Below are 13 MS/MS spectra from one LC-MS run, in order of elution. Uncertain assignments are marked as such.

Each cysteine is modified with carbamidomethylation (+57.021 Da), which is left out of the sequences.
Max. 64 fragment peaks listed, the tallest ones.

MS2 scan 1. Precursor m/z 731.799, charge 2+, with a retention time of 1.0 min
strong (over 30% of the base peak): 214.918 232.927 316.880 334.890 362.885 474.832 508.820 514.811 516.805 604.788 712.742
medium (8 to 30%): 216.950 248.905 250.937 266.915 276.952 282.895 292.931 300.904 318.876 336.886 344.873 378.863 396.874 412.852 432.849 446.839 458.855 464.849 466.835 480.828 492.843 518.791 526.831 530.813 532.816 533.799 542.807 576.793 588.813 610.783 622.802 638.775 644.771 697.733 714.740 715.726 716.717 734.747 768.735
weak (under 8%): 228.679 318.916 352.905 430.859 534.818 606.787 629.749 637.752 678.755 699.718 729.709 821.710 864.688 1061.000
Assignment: unidentified
Measured neutral mass: 1461.583 Da

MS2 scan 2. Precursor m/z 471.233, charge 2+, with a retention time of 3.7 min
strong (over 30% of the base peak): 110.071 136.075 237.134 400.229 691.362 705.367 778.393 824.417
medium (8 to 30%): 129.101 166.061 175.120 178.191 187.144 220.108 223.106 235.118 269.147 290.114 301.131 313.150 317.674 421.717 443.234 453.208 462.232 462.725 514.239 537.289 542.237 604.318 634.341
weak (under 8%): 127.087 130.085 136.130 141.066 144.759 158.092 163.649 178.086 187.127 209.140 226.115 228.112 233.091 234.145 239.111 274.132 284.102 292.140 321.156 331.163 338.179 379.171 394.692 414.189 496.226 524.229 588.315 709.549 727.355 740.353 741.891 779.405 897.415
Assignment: no reliable match
Measured neutral mass: 940.451 Da

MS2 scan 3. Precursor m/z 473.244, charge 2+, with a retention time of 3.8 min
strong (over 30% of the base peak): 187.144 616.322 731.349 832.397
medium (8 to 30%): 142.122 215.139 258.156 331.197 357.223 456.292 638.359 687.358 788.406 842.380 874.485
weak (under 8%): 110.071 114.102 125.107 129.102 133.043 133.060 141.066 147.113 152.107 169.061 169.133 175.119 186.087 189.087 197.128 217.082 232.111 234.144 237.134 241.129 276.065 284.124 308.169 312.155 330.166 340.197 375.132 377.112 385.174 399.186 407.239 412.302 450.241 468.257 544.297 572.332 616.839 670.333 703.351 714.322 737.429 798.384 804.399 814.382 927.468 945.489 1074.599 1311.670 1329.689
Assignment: no reliable match
Measured neutral mass: 944.473 Da

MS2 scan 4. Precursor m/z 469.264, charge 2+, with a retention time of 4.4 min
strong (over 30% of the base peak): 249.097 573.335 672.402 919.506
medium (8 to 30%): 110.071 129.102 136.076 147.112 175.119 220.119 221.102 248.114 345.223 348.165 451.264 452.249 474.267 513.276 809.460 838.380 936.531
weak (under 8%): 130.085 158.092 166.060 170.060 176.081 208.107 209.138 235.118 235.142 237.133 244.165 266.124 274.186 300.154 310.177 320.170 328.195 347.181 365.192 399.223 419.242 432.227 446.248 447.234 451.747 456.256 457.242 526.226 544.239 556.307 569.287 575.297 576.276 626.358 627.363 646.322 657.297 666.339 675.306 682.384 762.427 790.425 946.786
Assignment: none found
Measured neutral mass: 936.513 Da

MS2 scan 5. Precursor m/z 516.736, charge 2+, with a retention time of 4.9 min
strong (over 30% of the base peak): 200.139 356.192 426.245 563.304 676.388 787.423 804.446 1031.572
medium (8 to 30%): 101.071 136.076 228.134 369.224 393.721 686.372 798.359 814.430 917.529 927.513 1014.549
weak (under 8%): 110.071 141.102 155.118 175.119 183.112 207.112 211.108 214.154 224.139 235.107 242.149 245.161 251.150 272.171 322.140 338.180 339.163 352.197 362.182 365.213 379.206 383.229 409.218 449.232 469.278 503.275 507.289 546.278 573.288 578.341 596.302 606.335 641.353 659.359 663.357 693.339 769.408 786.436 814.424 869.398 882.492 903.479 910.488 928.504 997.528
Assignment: none found
Measured neutral mass: 1031.457 Da

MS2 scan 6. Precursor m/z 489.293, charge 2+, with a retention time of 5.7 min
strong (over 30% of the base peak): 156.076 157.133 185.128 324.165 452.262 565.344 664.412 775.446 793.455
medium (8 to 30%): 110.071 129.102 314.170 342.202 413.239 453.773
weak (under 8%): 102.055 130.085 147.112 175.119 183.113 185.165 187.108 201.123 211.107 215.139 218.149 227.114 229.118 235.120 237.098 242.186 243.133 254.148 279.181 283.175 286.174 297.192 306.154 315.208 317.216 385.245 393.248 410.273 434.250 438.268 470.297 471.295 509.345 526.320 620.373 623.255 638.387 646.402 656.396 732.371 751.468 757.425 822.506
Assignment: unknown
Measured neutral mass: 976.571 Da

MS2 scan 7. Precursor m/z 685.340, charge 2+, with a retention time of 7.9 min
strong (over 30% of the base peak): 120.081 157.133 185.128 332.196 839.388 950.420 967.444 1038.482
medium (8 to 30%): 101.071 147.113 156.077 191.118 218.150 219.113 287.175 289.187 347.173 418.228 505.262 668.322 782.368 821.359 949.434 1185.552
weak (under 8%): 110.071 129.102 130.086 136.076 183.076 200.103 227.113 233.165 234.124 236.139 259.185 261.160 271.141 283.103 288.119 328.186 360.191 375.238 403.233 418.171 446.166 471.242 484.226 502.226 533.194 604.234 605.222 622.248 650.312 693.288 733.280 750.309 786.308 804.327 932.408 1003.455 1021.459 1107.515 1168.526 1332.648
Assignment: unidentified
Measured neutral mass: 1368.665 Da

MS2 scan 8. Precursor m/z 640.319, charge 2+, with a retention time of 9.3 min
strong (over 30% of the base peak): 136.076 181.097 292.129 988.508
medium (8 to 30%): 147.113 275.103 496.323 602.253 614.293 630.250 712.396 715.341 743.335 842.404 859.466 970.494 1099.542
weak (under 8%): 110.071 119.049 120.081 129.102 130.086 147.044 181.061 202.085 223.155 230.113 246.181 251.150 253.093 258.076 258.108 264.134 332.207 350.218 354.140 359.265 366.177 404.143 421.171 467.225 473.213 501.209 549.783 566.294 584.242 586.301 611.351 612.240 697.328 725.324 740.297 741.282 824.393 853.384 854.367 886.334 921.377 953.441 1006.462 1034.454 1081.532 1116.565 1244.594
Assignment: no confident match
Measured neutral mass: 1278.623 Da

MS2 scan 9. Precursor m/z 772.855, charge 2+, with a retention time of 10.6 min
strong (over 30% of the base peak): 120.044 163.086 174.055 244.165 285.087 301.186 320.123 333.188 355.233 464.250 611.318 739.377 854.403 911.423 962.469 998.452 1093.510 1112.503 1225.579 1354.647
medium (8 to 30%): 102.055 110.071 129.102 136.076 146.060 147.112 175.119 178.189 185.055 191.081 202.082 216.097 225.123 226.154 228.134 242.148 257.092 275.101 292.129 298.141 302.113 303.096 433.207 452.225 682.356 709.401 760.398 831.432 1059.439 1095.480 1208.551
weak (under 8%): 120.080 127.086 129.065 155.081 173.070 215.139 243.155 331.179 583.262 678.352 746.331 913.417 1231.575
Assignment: no confident match
Measured neutral mass: 1543.695 Da

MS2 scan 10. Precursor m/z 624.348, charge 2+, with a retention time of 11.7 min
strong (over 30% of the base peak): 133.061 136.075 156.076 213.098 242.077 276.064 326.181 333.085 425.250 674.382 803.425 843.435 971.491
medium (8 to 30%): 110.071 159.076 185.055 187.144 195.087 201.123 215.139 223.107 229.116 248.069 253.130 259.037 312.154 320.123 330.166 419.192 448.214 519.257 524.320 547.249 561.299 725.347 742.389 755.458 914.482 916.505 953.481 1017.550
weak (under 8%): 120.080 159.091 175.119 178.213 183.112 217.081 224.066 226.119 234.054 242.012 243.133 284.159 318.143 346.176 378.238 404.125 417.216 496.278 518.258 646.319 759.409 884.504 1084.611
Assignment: no confident match
Measured neutral mass: 1246.681 Da

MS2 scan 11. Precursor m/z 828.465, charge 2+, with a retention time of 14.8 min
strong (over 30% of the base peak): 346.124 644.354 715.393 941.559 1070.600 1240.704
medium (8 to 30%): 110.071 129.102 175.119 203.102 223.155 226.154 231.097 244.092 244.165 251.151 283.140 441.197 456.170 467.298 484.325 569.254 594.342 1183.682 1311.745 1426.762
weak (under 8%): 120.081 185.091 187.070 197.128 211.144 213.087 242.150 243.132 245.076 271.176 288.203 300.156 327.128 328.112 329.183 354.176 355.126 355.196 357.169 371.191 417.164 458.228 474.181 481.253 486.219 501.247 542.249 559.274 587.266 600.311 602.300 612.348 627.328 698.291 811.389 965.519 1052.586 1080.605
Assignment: not identified
Measured neutral mass: 1654.915 Da

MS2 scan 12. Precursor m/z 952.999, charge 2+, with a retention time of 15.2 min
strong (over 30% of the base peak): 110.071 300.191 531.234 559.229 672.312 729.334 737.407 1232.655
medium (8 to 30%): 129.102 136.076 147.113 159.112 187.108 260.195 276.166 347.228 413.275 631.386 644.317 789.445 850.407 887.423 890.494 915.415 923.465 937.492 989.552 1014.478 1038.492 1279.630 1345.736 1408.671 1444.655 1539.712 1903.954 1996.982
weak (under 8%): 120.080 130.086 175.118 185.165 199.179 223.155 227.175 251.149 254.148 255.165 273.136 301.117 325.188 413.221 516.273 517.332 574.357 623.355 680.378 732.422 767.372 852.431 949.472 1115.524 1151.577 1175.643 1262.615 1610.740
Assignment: unidentified
Measured neutral mass: 1903.983 Da

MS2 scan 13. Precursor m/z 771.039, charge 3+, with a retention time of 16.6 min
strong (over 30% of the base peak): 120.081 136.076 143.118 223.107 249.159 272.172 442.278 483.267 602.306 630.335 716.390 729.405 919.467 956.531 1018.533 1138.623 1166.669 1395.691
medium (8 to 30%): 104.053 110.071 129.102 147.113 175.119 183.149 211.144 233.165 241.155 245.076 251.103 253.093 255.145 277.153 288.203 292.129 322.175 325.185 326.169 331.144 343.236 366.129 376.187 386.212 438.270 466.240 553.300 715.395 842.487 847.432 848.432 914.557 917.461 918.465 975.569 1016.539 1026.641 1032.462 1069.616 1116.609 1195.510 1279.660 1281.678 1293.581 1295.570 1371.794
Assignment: not identified
Measured neutral mass: 2310.095 Da

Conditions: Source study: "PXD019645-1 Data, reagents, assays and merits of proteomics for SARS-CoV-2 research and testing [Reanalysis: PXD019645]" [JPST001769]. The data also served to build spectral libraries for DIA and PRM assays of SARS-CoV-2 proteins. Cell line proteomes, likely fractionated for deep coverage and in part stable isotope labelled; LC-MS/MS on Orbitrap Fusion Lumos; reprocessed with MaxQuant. Digestion: trypsin. Spectrometer: Orbitrap Fusion Lumos.